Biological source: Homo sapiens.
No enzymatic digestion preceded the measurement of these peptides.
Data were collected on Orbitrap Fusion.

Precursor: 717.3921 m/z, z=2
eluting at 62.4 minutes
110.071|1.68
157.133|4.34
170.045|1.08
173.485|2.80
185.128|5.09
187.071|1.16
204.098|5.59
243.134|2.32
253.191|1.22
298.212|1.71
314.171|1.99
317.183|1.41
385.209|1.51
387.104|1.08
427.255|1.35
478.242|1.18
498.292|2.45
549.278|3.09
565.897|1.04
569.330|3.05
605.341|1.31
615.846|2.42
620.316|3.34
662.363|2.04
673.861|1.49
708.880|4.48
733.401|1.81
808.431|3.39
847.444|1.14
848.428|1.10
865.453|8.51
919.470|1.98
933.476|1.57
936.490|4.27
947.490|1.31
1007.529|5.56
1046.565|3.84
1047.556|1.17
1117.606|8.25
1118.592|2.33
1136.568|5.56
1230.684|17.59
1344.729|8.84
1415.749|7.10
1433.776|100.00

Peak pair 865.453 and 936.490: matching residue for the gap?
It works out to 71.037, which fits alanine (A) (residue mass 71.037).

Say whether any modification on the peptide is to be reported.
None.

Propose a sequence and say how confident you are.
ALLEAAGPSHVAINA (firm, 99%)

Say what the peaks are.
- 110.071: imm H
- 157.133: a2
- 185.128: b2
- 187.071: y2-NH3
- 204.098: y2
- 243.134: internal-LE
- 298.212: b3
- 314.171: internal-LEA
- 317.183: y3
- 385.209: internal-LEAA
- 427.255: b4
- 498.292: b5
- 569.330: b6
- 605.341: internal-PSHVAI
- 615.846: b13++
- 708.880: parent-NH3++
- 808.431: y8
- 847.444: y9-H2O
- 848.428: y9-NH3
- 865.453: y9
- 919.470: y10-NH3
- 936.490: y10
- 947.490: b10
- 1007.529: y11
- 1046.565: b11
- 1117.606: b12
- 1136.568: y12
- 1230.684: b13
- 1344.729: b14
- 1433.776: parent

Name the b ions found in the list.
b2, b3, b4, b5, b6, b10, b11, b12, b13 and b14.

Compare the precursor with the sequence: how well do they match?
Since the calculated m/z is 717.3910, the error works out to +1.5 ppm.

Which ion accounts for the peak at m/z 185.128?
What appears at m/z 185.128 is b2, namely the first 2 residues (AL), charge 1+.